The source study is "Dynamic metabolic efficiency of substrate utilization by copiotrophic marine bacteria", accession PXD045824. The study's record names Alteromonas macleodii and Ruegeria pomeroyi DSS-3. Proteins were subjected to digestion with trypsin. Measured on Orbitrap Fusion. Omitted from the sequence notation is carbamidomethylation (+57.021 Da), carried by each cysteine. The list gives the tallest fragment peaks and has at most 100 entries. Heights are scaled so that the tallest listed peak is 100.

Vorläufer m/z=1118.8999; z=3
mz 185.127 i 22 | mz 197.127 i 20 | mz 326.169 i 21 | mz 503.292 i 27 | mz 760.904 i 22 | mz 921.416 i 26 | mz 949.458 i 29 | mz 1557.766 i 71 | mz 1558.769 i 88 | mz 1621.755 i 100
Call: FSVTDGGASVPVVFTGVLPDLFAENQGM[+15.9949]IGTGR (60%)
Measured neutral mass: 3353.678 Da
Ions assigned: 197.127 (int(VP)); 326.169 (int(LPD)); 503.292 (y5); 921.416 (b10); 949.458 (y9); 1557.766 (y15-CH4SO); 1558.769 (y15-CH4SO 13C); 1621.755 (y15)